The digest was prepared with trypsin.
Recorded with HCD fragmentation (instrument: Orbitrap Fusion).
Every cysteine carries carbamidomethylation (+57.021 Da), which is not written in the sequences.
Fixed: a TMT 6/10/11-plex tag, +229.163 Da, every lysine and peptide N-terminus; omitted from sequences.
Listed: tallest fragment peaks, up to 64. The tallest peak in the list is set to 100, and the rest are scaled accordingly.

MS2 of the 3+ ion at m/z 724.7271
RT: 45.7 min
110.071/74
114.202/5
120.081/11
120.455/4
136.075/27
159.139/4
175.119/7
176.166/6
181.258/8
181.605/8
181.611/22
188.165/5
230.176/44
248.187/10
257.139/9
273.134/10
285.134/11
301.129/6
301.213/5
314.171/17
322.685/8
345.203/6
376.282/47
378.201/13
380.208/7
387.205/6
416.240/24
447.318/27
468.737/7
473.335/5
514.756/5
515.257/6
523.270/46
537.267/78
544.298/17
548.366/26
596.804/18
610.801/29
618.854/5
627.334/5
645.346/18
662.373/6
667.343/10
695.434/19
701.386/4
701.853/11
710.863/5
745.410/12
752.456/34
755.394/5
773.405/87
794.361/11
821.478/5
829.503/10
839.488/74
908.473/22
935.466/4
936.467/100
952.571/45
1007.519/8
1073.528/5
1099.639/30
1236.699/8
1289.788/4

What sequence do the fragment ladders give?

Precursor record: m/z 724.7271 | charge 3+ | neutral mass 2171.159 Da.

y ladder from the C-terminus, baseline water + proton = 19.018:
y1 376.282: +357.264 = K(+229.16)
y2 447.318: +71.036 = A
y3 548.366: +101.048 = T
y4 695.434: +147.068 = F
y5 752.456: +57.022 = G
y6 839.488: +87.032 = S
y7 952.571: +113.083 = L/I
y8 1099.639: +147.068 = F
y9 1236.699: +137.060 = H
Gap from the last y ion to MH+: 935.47 = residues not identified by this step

b ladder, starting at 1.007 for a proton, read from the N-terminus:
b1 301.213: +300.206 = A with the terminal +229.16
b2 416.240: +115.027 = D
b3 544.298: +128.058 = Q
b4 645.346: +101.048 = T
b5 773.405: +128.059 = Q
b6 936.467: +163.062 = Y
b7 1073.528: +137.061 = H

Result: ADQTQYHFLSGFTAK, 2171.142 Da (calculated). The ladders do not distinguish L from I.

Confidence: 0.99
Identified fragments: {"110.071": "imm. H", "120.081": "imm. F", "136.075": "imm. Y", "257.139": "HF-CO internal", "273.134": "YH-CO internal", "285.134": "HF internal", "301.129": "YH internal", "301.213": "b1", "376.282": "y1", "416.240": "b2", "447.318": "y2", "537.267": "b7(2+)", "544.298": "b3", "548.366": "y3", "610.801": "b8(2+)", "618.854": "y9(2+)", "627.334": "b4-H2O", "645.346": "b4", "667.343": "b9(2+)", "695.434": "y4", "701.853": "b10-H2O(2+)", "710.863": "b10(2+)", "745.410": "a5", "752.456": "y5", "755.394": "b5-H2O", "773.405": "b5", "821.478": "y6-H2O", "839.488": "y6", "908.473": "a6", "936.467": "b6", "952.571": "y7", "1073.528": "b7", "1099.639": "y8", "1236.699": "y9"}